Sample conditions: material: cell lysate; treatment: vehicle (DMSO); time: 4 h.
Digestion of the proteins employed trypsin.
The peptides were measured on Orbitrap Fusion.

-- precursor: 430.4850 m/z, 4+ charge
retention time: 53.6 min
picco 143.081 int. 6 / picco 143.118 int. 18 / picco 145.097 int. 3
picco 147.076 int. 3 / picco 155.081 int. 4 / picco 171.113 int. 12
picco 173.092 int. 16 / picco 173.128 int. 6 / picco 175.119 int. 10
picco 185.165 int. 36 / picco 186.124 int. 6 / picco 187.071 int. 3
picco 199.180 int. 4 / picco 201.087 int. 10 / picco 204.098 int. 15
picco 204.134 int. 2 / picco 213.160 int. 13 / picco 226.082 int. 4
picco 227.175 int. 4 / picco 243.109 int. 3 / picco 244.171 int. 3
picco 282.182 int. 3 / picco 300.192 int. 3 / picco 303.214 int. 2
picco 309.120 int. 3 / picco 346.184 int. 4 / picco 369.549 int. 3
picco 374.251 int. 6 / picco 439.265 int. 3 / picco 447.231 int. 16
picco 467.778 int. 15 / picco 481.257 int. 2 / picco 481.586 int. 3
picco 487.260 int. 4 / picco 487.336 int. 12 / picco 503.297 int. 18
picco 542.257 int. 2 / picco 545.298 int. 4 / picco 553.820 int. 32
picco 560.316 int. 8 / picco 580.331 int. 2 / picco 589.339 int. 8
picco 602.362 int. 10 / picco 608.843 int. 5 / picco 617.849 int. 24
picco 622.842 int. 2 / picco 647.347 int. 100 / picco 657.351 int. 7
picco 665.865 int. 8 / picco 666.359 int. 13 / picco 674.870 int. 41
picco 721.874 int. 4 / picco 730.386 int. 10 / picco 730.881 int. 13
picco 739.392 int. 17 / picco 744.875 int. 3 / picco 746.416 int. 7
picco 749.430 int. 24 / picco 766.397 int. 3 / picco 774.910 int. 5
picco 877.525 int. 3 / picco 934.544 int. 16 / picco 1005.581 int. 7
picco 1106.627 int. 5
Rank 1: VAAENGATAGKFDLAKR
How sure: 99%
Mods: none | Formula: C74H123N23O24 | Precursor error: -0.1 ppm | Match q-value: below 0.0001 | Precursor neutral mass: 1717.911 Da
Peak identities:
143.081: internal AA
143.118: a2+
145.097: internal AT-CO
155.081: internal AT-H2O
171.113: b2+
173.092: internal AT
175.119: y1+
186.124: internal GK
201.087: internal AE
243.109: internal NGA
244.171: y4++
303.214: y2+
369.549: y10+++
374.251: y3+
439.265: y7++
467.778: y8++
487.336: y4+
503.297: y9++
542.257: b6+
553.820: y10++
580.331: y11-H2O++
589.339: y11++
602.362: y5+
608.843: y12-H2O++
617.849: y12++
665.865: y13-H2O++
666.359: y13-NH3++
674.870: y13++
730.386: y14-H2O++
730.881: y14-NH3++
739.392: y14++
749.430: y6+
766.397: y15-NH3++
774.910: y15++
877.525: y7+
934.544: y8+
1005.581: y9+
1106.627: y10+